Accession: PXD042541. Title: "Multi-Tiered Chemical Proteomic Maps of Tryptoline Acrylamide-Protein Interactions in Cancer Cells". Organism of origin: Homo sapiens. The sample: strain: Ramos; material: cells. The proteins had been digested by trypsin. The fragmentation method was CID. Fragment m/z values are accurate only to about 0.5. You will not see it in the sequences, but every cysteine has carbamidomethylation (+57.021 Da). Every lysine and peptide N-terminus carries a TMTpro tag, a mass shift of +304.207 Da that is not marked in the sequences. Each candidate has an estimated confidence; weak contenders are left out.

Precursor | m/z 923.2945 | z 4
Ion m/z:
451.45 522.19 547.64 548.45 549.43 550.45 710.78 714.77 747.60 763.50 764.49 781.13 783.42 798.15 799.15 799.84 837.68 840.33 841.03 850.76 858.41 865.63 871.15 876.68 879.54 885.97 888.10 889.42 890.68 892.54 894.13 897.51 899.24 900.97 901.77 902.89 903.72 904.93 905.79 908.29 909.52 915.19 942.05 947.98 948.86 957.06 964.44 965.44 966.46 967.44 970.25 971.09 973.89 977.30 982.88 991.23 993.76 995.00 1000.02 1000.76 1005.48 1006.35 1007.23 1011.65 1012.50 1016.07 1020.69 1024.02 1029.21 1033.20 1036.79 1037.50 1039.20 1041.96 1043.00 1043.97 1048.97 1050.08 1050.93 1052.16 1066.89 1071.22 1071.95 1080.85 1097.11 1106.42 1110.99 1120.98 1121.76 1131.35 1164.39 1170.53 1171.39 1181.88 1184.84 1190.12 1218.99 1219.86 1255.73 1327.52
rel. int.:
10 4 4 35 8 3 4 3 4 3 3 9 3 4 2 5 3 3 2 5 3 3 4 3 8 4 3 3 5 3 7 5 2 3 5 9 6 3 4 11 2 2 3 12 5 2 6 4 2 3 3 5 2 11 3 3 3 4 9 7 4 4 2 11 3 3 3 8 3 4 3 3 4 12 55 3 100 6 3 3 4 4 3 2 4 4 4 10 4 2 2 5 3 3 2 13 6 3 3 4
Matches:
* KEQTIEIKEEVVGLTETSSQPK	secure
Calculated monoisotopic mass: 3689.1245 Da
Explained intensity: 15%
Bonds covered: 4 of 21
Order not shown by the fragments: K1-T17, S19-Q20
Fragment annotation: 451.45 = y1 | 548.45 = y2 | 549.43 = y2 isotope | 763.50 = y4 | 947.98 = b17^3 | 1120.98 = y15^2 or b11^2 | 1190.12 = b13-H2O^2 or b13-NH3^2